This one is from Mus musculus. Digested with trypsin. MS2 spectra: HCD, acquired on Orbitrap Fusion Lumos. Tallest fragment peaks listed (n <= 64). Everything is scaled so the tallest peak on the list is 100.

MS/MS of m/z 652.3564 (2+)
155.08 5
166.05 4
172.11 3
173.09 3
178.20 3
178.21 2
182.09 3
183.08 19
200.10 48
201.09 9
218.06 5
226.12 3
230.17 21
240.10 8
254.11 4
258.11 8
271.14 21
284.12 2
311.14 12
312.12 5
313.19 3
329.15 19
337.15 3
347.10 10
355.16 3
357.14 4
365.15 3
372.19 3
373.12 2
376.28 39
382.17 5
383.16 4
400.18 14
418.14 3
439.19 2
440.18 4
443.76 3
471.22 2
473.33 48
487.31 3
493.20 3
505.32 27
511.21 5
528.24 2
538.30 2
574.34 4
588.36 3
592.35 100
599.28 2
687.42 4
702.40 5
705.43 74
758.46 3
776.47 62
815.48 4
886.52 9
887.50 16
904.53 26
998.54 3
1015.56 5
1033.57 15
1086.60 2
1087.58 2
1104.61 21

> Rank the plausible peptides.
AQAEQALSEK[TMT6plex] [secure, 99%]

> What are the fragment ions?
172.11  a2
173.09  int AE-CO
182.09  b2-H2O
183.08  b2-NH3
200.10  b2
201.09  int AE
230.17  intact tag
240.10  int EQ-H2O
254.11  b3-NH3
258.11  int EQ
271.14  b3
311.14  int QAE-H2O
313.19  int QAL
329.15  int QAE
372.19  a4
376.28  y1
382.17  b4-H2O
383.16  b4-NH3
400.18  b4
443.76  y6-H2O^2+
487.31  y2-H2O
505.32  y2
511.21  b5-NH3
528.24  b5
574.34  y3-H2O
592.35  y3
599.28  b6
687.42  y4-H2O
705.43  y4
758.46  y5-H2O
776.47  y5
886.52  y6-H2O
887.50  y6-NH3
904.53  y6
1015.56  y7-H2O
1033.57  y7
1086.60  y8-H2O
1087.58  y8-NH3
1104.61  y8